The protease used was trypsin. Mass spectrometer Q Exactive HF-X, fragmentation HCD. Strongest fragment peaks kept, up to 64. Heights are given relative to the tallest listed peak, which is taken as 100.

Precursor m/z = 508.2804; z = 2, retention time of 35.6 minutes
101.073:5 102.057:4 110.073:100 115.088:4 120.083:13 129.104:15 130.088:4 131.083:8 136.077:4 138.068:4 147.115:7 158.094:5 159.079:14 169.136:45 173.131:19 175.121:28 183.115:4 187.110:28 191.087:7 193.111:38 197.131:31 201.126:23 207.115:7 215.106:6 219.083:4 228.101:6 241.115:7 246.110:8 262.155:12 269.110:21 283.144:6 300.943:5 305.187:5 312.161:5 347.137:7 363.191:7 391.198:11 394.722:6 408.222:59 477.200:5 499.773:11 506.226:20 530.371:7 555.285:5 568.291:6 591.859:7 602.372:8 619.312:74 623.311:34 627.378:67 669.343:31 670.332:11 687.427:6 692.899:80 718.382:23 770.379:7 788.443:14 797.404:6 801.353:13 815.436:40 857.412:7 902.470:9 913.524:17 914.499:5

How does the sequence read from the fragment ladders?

Precursor: m/z 508.2804; charge: 2+; neutral mass: 1014.546 Da.

Starting from water plus a proton (19.018), the y series reads from the C-terminus:
y1 175.121: +156.103 = R
y2 262.155: +87.034 = S
y3 391.198: +129.043 = E
y4 506.226: +115.028 = D
y5 619.312: +113.086 = L/I
y6 718.382: +99.070 = V
y7 815.436: +97.054 = P
y8 902.470: +87.034 = S
Taking the last y ion from MH+ leaves 113.08 = L/I

Match = ISPVIDESR, mass (calc.) = 1014.535 Da. Telling L from I takes more than these masses.

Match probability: 99%
Labelled peaks: y1 +R 175.121; y2 +S 262.155; y3 +E 391.198; y4 +D 506.226; y5 +I 619.312; y6 +V 718.382; y7 +P 815.436; y7^2+ 408.222; y8 +S 902.470; b2 +IS 201.126; y1-NH3 158.094; b2-H2O 183.115; a2 173.131; p-NH3^2+ 499.773; imm. E 102.057
Apparently also in the isolation window: TGSFPYTDK [z=2] - y1 147.115; b2 159.079; b3 246.110; y3 363.191; y5 623.311; y6 770.379; y7 857.412